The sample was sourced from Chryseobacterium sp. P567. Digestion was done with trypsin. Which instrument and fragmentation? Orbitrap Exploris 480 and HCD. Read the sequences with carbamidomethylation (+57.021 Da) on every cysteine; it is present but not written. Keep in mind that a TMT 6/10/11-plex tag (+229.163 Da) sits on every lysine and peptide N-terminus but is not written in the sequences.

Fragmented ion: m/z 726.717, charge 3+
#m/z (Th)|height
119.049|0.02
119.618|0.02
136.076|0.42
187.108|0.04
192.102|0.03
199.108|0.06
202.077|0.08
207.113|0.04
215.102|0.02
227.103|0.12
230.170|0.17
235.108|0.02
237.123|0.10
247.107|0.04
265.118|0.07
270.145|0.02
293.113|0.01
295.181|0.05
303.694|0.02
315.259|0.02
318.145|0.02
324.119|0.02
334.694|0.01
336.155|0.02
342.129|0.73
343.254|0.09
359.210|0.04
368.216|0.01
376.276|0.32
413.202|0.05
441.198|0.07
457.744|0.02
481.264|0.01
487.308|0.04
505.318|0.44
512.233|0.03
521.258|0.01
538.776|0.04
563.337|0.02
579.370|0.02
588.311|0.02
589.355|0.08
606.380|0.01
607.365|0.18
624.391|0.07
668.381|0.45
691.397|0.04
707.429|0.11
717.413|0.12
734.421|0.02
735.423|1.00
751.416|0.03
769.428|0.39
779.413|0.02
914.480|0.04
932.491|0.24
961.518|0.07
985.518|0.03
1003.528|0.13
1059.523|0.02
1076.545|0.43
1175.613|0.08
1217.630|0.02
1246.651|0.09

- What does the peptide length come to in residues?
  Residues: 14.

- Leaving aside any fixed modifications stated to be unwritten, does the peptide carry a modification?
  The answer is no.

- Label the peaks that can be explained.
  y1 +K 376.276
y2 +E 505.318
y3 +Y 668.381
y3²⁺ 334.694
y4 +T 769.428
y5 +Y 932.491
y6 +A 1003.528
y8 +DV 1217.630
b1 +L 343.254
b3 +YT 607.365
b4 +Q 735.423
b6 +PE 961.518
b7 +D 1076.545
b8 +V 1175.613
b9 +A 1246.651
y2-H2O 487.308
y4-H2O 751.416
y5-H2O 914.480
y5-H2O²⁺ 457.744
y6-H2O 985.518
b3-H2O 589.355
b4-H2O 717.413
b7-NH3 1059.523
a1 315.259
a3 579.370
a4 707.429
internal DV-CO 187.108
internal PE-CO 199.108
internal AY-CO 207.113
internal DV 215.102
internal PE 227.103
internal AY 235.108
internal YT-CO 237.123
internal YT-H2O 247.107
internal YT 265.118
internal YE 293.113
internal AYT-H2O 318.145
internal PED-H2O 324.119
internal AYT 336.155
internal PED 342.129
internal PEDV 441.198
internal PEDVA 512.233
Y immonium 136.076
tag ion 230.170

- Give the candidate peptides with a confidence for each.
  LYTQPEDVAYTYEK
Estimated probability: 99%
Not ruled out: none

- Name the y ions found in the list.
  y1, y2, y3, y4, y5, y6 and y8.